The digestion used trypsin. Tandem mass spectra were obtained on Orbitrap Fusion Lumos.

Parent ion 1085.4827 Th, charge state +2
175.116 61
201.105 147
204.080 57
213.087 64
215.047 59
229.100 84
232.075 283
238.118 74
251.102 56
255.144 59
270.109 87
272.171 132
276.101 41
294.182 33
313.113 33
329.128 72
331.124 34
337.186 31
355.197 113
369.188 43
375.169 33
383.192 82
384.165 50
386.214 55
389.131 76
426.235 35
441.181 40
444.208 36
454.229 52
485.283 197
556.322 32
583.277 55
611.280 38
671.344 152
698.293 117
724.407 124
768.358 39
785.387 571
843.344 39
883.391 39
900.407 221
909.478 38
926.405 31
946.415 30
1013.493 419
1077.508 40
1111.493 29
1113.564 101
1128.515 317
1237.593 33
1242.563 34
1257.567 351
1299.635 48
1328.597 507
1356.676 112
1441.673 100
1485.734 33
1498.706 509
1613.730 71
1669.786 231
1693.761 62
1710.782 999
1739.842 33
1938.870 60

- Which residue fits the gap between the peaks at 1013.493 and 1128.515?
  A gap of 115.022 fits aspartate (D), residue mass 115.027.

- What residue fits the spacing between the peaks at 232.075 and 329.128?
  The residue matching the gap of 97.053 is proline (P), residue mass 97.053.

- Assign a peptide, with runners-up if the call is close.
  AC(+57.02)PMPDGLAEDIDNGEVNPR (99%)

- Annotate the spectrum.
  175.116 y1; 272.171 y2; 386.214 y3; 485.283 y4; 671.344 y6; 785.387 y7; 900.407 y8; 1013.493 y9; 1128.515 y10; 1257.567 y11; 1328.597 y12; 1441.673 y13; 1498.706 y14; 1613.730 y15; 1710.782 y16; 1938.870 y18; 232.075 b2; 329.128 b3; 255.144 y2-NH3; 369.188 y3-NH3; 768.358 y7-NH3; 883.391 y8-NH3; 1111.493 y10-NH3; 1693.761 y16-NH3; 204.080 a2; 201.105 internal PM-CO; 213.087 internal PD; 229.100 internal PM; 270.109 internal PDG; 383.192 internal PDGL; 389.131 internal C(+57.02)PM; 441.181 internal PMPD; 454.229 internal PDGLA; 611.280 internal PMPDGL

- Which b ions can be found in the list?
  b2 and b3.

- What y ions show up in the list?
  y1, y2, y3, y4, y6, y7, y8, y9, y10, y11, y12, y13, y14, y15, y16 and y18.